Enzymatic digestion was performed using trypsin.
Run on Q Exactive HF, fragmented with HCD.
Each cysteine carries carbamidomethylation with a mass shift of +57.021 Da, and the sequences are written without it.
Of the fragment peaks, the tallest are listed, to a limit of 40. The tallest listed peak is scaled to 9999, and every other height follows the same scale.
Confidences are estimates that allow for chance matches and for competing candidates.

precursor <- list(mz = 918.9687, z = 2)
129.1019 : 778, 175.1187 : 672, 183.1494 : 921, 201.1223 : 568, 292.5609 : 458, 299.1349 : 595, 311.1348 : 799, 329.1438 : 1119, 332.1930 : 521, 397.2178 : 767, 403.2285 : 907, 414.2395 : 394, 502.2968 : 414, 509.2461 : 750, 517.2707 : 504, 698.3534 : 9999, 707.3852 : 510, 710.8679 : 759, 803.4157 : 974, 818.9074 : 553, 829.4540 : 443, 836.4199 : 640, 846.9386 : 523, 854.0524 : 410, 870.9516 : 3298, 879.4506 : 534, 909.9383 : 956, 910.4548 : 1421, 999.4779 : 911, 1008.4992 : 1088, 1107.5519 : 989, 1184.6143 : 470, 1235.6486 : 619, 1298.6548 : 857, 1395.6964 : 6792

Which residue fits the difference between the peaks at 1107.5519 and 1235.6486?
It works out to 128.0967, which fits lysine (K) (residue mass 128.0950).

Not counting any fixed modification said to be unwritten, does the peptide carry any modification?
No, none to report.

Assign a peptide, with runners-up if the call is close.
SLTDGQKVEFTEVAGQK, probability 0.99

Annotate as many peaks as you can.
910.4548 p-17(2+), 1008.4992 y9, 1107.5519 y10, 403.2285 y4, 129.1019 y1-18, 710.8679 y13(2+), 1235.6486 y11, 201.1223 b2, 818.9074 y15(2+), 879.4506 y8, 332.1930 y3, 829.4540 b8, 502.2968 y5

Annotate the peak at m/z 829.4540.
What appears at m/z 829.4540 is b8, namely the first 8 residues (SLTDGQKV), charge 1+.

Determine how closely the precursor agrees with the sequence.
Against the calculated m/z of 918.9705, the error is -2.0 ppm.

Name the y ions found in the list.
y3, y4, y5, y8, y9, y10, y11, y13 and y15.